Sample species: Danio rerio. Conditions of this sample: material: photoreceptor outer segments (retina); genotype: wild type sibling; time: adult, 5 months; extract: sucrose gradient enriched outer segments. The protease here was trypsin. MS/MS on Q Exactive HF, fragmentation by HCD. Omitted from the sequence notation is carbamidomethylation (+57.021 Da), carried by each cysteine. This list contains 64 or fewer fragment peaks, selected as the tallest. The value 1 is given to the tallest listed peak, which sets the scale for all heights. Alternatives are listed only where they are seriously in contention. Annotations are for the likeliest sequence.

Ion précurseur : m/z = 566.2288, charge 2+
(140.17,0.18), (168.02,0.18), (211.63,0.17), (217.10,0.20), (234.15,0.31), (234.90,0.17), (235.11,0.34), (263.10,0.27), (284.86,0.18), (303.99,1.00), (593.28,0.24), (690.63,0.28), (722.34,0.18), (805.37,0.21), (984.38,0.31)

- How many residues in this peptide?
  9 amino acid residues.

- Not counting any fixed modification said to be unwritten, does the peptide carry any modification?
  Yes, the peptide bears oxidation on M3.

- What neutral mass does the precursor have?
  A neutral mass of 1130.443 Da follows from (m/z − 1.00728) × 2.

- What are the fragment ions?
  y2: 234.15
y5: 593.28
y8: 984.38
b2: 263.10
a2: 235.11

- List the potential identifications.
  FDM[+15.9949]EETESK (99%)

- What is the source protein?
  Succinate dehydrogenase assembly factor 4, mitochondrial (sdhaf4, Q6ZM41), residues 57 to 65.

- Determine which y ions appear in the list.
  y2, y5 and y8.

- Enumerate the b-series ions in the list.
  b2.

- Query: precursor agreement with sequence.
  The calculated m/z comes out at 566.2292, for an error of -0.6 ppm.